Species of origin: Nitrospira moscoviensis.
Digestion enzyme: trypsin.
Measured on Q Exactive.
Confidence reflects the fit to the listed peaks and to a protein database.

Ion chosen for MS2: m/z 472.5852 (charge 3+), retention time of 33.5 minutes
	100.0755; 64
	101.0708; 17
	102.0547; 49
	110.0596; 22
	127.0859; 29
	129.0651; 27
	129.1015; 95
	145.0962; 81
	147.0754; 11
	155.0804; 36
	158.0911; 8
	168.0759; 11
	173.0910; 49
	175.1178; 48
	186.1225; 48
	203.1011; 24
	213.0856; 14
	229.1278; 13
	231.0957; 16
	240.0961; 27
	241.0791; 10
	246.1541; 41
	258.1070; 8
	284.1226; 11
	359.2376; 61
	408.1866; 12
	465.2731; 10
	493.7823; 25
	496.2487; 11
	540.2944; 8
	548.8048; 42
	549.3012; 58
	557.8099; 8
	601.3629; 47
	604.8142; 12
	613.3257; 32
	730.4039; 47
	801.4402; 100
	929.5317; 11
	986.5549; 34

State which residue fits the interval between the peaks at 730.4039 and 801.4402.
They sit 71.0363 apart, and that matches alanine (A) (residue mass 71.0371).

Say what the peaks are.
101.0708,Imm-Q
102.0547,Imm-E
145.0962,a(2)
155.0804,b(2)-18
158.0911,y(1)-17
173.0910,b(2)
175.1178,y(1)
186.1225,int. GK
203.1011,int. TE-28
213.0856,int. TE-18
229.1278,y(2)-17
231.0957,int. TE
240.0961,int. EQ-18
246.1541,y(2)
258.1070,int. EQ
284.1226,b(3)-18
359.2376,y(3)
465.2731,y(8)^2+
493.7823,y(9)^2+
548.8048,y(10)-18^2+
549.3012,y(10)-17^2+
557.8099,y(10)^2+
601.3629,y(5)
613.3257,y(11)-18^2+
730.4039,y(6)
801.4402,y(7)
929.5317,y(8)
986.5549,y(9)

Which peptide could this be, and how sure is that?
ATEQGKAEELLAR
Est. probability: 99%

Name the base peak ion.
m/z: 801.4402 | Ion: y(7) | Description: the last 7 residues (AEELLAR), charge 1+